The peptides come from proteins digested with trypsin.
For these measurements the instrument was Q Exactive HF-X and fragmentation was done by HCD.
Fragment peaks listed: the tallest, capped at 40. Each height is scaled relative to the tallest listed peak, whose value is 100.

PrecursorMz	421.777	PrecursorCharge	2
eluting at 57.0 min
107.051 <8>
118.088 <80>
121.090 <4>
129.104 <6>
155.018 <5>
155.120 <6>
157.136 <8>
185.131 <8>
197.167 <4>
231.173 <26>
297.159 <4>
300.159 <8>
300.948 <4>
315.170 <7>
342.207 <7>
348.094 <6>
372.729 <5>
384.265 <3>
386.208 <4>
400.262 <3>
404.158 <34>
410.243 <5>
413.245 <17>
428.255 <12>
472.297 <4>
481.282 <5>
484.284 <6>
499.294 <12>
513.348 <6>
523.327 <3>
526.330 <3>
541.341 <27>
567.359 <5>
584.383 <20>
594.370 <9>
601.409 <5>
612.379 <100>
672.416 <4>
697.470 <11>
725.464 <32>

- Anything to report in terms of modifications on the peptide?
  Modifications to report: none.

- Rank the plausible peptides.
  KADLLALV [99%]

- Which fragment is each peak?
  118.088: y1, 157.136: int. LA-CO, 185.131: int. LA, 231.173: y2, 297.159: b3-H2O, 300.159: int. ADL, 315.170: b3, 342.207: int. DLL, 400.262: a4, 410.243: b4-H2O, 413.245: int. ADLL, 428.255: b4, 513.348: a5, 523.327: b5-H2O, 541.341: b5, 584.383: a6, 594.370: b6-H2O, 612.379: b6, 697.470: a7, 725.464: b7